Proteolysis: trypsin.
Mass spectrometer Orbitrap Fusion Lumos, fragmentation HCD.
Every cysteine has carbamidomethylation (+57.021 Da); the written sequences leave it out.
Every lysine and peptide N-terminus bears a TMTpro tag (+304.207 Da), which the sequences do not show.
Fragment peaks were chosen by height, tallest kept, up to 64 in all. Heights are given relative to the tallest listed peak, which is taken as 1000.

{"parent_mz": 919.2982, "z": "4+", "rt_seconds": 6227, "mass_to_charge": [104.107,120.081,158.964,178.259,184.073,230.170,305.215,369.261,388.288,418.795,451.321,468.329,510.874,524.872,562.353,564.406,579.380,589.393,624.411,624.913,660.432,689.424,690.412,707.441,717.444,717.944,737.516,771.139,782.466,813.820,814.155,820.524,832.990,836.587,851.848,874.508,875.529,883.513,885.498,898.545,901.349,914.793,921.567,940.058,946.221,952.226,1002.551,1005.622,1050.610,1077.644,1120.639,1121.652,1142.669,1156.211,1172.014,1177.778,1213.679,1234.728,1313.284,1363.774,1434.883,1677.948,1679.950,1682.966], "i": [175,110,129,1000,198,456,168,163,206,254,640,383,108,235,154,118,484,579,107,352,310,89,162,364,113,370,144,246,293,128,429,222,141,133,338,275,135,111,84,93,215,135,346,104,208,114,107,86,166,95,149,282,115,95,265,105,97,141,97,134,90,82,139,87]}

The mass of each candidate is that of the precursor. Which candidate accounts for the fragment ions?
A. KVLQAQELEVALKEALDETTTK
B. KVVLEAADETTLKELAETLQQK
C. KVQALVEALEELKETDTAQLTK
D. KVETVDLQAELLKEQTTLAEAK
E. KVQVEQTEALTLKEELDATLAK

Result: B, KVVLEAADETTLKELAETLQQK. In terms of matched b and y ions, the counts are 6 for A, 33 for B, 6 for C, 5 for D and 5 for E.

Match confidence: almost certain, 99%
Fragment annotation: cleaved tag 305.215 | b1^2+ 369.261 | b2^2+ 418.795 | y1 451.321 | b3^2+ 468.329 | b4^2+ 524.872 | y2-17 562.353 | y2 579.380 | b5^2+ 589.393 | b6^2+ 624.913 | b7^2+ 660.432 | y3-18 689.424 | y3-17 690.412 | y3 707.441 | b8^2+ 717.944 | b1 737.516 | b13^3+ 771.139 | b9^2+ 782.466 | b14^3+ 814.155 | y4 820.524 | b10^2+ 832.990 | b2 836.587 | b15^3+ 851.848 | b11-18^2+ 874.508 | b16^3+ 875.529 | b11^2+ 883.513 | y10^2+ 898.545 | p-18^4+ 914.793 | y5 921.567 | b12^2+ 940.058 | b18^3+ 952.226 | y6 1050.610 | y7 1121.652 | b13^2+ 1156.211 | b5 1177.778 | y16^2+ 1213.679 | y8 1234.728 | y9 1363.774 | b8 1434.883